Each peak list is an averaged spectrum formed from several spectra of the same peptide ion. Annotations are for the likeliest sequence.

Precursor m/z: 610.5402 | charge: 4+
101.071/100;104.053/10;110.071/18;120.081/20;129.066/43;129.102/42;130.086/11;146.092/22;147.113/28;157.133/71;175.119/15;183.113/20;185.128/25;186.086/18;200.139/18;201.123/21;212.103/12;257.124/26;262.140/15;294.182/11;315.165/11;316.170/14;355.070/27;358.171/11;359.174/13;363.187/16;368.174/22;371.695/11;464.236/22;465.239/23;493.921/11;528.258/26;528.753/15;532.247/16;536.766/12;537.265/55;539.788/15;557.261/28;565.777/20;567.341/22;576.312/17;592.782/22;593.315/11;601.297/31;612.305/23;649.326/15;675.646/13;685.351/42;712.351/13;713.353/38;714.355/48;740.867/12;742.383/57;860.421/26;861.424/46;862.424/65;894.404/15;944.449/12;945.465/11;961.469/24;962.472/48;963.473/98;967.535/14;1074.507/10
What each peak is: imm Q (101.071) | imm M (104.053) | imm H (110.071) | a2 (157.133) | y1 (175.119) | b2 (185.128) | b3 (316.170) | y8-NH3(2+) (363.187) | int(MVH) (368.174) | y8(2+) (371.695) | y6 (532.247) | y11-NH3(2+) (539.788) | y23(4+) (592.782) | y13(2+) (649.326) | y20(3+) (675.646) | y8 (742.383) | b9-H2O (862.424) | y10 (967.535)
Best match: ALMVHVGGDN[Deamidated]M[Oxidation]SDQPKPLGGGGER
Confidence in the match: 0.80
Alternatives: ALM[Oxidation]VHVGGDN[Deamidated]MSDQPKPLGGGGER (0.10)
The site of the modification is ambiguous.
Species: Escherichia coli

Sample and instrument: The sample analysed here came from Escherichia coli. Dissociation method: HCD.